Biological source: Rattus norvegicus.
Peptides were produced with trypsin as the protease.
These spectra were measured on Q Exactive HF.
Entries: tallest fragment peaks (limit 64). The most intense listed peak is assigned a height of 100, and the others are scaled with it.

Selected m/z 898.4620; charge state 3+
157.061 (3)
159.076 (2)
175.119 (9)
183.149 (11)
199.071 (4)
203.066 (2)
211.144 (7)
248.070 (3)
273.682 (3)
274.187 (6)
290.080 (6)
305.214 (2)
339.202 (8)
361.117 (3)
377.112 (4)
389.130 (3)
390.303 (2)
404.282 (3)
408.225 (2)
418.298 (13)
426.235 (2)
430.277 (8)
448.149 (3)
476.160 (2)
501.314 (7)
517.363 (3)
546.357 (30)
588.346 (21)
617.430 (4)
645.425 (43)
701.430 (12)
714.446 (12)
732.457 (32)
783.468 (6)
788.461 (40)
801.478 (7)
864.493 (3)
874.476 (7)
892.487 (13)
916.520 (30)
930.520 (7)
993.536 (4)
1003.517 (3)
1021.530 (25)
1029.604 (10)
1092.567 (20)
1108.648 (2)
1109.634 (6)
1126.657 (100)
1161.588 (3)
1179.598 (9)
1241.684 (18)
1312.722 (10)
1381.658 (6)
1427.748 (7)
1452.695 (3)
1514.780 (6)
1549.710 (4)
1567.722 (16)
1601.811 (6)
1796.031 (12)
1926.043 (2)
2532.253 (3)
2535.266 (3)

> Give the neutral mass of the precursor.
Neutral mass = 3 × (m/z − 1.00728) = 2692.364 Da.

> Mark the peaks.
159.076 internal-AS; 175.119 y1+; 183.149 internal-PL-CO; 203.066 internal-SD; 211.144 internal-PL; 248.070 internal-SC[Carbamidomethyl]; 274.187 y2+; 290.080 internal-C[Carbamidomethyl]E; 305.214 cleaved tag; 339.202 internal-PLQ; 361.117 internal-C[Carbamidomethyl]EA; 377.112 internal-SC[Carbamidomethyl]E; 389.130 internal-SDAD; 390.303 a1+; 418.298 b1+; 426.235 internal-PLQS; 430.277 y4+; 448.149 internal-SC[Carbamidomethyl]EA; 501.314 y5+; 546.357 b2+; 588.346 y6+; 617.430 a3+; 645.425 b3+; 701.430 y7+; 714.446 b4-H2O+; 732.457 b4+; 788.461 y8+; 864.493 a5+; 874.476 b5-H2O+; 892.487 b5+; 916.520 y9+; 993.536 a6+; 1003.517 b6-H2O+; 1021.530 b6+; 1029.604 y10+; 1092.567 b7+; 1108.648 y11-H2O+; 1109.634 y11-NH3+; 1126.657 y11+; 1161.588 b8-H2O+; 1179.598 b8+; 1241.684 y12+; 1312.722 y13+; 1381.658 b10+; 1427.748 y14+; 1452.695 b11+; 1514.780 y15+; 1549.710 b12-H2O+; 1567.722 b12+; 1601.811 y16+

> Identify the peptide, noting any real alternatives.
[TMTpro]-LQVSC[Carbamidomethyl]EASSDADPLQSLSAGVVR
Probability: 99%

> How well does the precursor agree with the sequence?
m/z (calc) = 898.4627; error = -0.8 ppm.

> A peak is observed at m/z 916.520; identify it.
The signal at m/z 916.520 is annotated y9+: the last 9 residues (QSLSAGVVR), charge 1+.

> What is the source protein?
RCG20739, isoform CRA_b (Gon7, A6JEL5), residues 17 to 39.

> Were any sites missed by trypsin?
Missed sites: 0.